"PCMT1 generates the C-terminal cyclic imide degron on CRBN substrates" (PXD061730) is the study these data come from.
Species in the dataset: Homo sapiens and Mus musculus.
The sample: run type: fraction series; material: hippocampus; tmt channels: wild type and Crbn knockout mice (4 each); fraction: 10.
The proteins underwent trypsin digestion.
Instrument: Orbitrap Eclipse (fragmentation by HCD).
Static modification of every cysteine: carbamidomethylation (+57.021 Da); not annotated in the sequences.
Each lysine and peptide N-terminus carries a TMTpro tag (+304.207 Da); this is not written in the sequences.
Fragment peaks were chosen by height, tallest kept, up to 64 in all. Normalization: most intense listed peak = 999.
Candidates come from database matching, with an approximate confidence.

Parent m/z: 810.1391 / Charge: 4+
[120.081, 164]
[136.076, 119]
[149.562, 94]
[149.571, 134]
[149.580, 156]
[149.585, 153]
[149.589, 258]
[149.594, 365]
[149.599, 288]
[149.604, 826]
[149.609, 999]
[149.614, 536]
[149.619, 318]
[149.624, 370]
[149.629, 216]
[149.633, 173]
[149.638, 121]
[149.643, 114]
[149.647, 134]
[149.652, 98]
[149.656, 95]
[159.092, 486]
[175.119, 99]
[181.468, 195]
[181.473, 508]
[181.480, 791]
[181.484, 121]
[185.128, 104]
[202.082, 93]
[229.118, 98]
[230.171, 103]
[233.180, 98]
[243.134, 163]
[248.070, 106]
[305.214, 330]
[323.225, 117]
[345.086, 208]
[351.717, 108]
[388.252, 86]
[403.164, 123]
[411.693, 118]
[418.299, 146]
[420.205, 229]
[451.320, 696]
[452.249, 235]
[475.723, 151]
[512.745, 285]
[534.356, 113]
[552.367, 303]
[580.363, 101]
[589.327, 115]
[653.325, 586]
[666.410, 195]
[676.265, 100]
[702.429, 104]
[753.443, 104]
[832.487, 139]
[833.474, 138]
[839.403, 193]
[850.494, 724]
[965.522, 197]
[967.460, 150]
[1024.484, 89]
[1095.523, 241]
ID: M[Oxidation]SNWQGAIDSCLEALEM[Oxidation]DPSNTK
Estimated confidence: 0.99
Next best: -
PTMs: oxidation on M1 and oxidation on M17; Monoisotopic mass: 3236.5285 Da; Mass error: -0.4 ppm; Bond coverage: 12 of 22; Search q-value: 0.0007; Taxon: Mus musculus; Measured neutral mass: 3236.527 Da; Stretches of unproven order: S2-N3, I8-M17
Peak assignments: 451.320: y1 | 552.367: y2 | 666.410: y3 | 753.443: y4 | 850.494: y5 | 965.522: y6 | 452.249: b1 | 653.325: b3 | 839.403: b4 | 967.460: b5 | 1024.484: b6 | 1095.523: b7 | 534.356: y2-H2O | 832.487: y5-H2O | 833.474: y5-NH3 | 589.327: b3-CH4SO | 403.164: internal CLE | 159.092: imm. W | 305.214: whole tag